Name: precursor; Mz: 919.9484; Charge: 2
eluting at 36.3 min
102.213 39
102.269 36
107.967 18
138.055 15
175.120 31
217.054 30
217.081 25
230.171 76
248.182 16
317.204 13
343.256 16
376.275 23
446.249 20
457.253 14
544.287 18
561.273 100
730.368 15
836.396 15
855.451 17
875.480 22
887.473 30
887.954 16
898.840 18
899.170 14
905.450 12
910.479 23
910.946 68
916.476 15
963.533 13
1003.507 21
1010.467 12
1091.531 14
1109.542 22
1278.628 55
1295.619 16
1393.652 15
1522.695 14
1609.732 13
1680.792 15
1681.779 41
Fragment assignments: 175.120 = y1, 457.253 = y5, 544.287 = y6, 730.368 = y7, 916.476 = y9, 1003.507 = y10, 1278.628 = y12, 1393.652 = y13, 1522.695 = y14, 317.204 = b1, 446.249 = b2, 561.273 = b3, 836.396 = b5, 1010.467 = b7, 1109.542 = b8, 1295.619 = b9, 1091.531 = b8-H2O, 910.946 = parent-H2O++, 230.171 = whole tag
Possible peptides:
#1 [TMT6plex]-SEDFQSSVWSGPAGR (prob. 99%)
Modifications: a TMT 6/10/11-plex tag on the N-terminus; Chemical formula: C77[13C]4H120N21[15N]O27; Calculated monoisotopic mass: 1837.8798 Da; Precursor error: +1.3 ppm; Matched intensity: 55%; Species: Rattus norvegicus

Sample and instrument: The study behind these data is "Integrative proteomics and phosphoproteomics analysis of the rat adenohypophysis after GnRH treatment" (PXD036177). Sample from Rattus norvegicus. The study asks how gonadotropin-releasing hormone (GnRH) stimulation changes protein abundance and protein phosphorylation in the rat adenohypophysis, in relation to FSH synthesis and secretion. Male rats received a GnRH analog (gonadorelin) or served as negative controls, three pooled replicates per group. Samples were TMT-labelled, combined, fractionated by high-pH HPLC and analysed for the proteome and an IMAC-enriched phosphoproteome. Sample conditions: material: adenohypophysis; multiplexed conditions: negative control and GnRH (gonadorelin) treated. The enzyme used for digestion was trypsin. Spectra from Q Exactive HF, fragmentation method HCD.